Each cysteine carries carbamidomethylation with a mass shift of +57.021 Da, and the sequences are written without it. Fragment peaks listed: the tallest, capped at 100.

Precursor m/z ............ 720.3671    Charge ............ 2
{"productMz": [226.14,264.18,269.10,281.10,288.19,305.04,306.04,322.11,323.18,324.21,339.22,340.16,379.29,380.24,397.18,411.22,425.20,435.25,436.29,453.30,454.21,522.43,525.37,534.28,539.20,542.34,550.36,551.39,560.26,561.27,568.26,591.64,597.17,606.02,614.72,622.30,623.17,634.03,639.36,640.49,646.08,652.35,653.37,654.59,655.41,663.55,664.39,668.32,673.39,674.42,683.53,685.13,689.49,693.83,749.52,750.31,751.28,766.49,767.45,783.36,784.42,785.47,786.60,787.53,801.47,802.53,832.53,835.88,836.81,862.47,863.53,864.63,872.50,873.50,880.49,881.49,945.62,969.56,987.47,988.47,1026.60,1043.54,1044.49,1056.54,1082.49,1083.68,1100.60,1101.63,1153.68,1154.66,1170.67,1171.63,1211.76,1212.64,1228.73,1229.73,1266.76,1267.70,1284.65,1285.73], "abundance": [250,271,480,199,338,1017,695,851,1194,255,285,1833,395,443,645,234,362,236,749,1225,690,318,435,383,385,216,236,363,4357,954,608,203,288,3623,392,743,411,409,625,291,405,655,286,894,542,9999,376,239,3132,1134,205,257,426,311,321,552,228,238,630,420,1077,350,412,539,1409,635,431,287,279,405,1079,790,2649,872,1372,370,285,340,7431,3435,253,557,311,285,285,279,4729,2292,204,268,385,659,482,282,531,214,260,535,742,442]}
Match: NPQIDAQIYQLH
P(correct): 99%
PTMs: none
Chemical formula: C64H98N18O20
Calculated monoisotopic mass: 1438.7205 Da
Precursor mass error: -0.6 ppm
Share of listed intensity explained: 79%
Cleavages seen: 11 of 11
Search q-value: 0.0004
Protein match: Alkaline amylopullulanas (mhp605, Q5ZZV2)
Location: 141-152
Protein's organism: Mesomycoplasma hyopneumoniae
Specificity: one end was not made by the enzyme
Fragment annotation:
y2 +LH 269.10
y3 +Q 397.18
y4 +Y 560.26
y5 +I 673.39
y6 +Q 801.47
y7 +A 872.50
y8 +D 987.47
y9 +I 1100.60
y10 +Q 1228.73
y11^2 +P 663.55
b3 +NPQ 340.16
b4 +I 453.30
b5 +D 568.26
b6 +A 639.36
b7 +Q 767.45
b8 +I 880.49
b9 +Y 1043.54
b10 +Q 1171.63
b11 +L 1284.65
y3-NH3 380.24
y6-NH3 784.42
y8-H2O 969.56
y10-H2O^2 606.02
y11-H2O^2 654.59
b3-H2O 322.11
b3-NH3 323.18
b4-H2O 435.25
b4-NH3 436.29
b5-H2O 550.36
b6-NH3 622.30
b7-NH3 750.31
b8-H2O 862.47
b8-NH3 863.53
b9-NH3 1026.60
b10-H2O 1153.68
b10-NH3 1154.66
b11-H2O 1266.76
b11-NH3 1267.70
a4 425.20
y4 iso1 561.27
b6 iso1 640.49
y5 iso1 674.42
b7-NH3 iso1 751.28
y6-NH3 iso1 785.47
y6 iso1 802.53
y7 iso1 873.50
b8 iso1 881.49
y8 iso1 988.47
b9 iso1 1044.49
y9 iso1 1101.63
y10 iso1 1229.73
b11 iso1 1285.73

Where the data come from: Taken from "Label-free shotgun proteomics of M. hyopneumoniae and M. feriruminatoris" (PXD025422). Species in the dataset: Mesomycoplasma hyopneumoniae 232 and Mycoplasma feriruminatoris. Sample details: strain: 232; material: cells; medium: Hayflick medium without glucose with 0.5% sodium pyruvate; time: 48 h growth. The protein sample was treated with trypsin for digestion. Spectra were recorded on LTQ Orbitrap Velos using CID fragmentation. The fragment scans are low resolution (about ±0.5 m/z).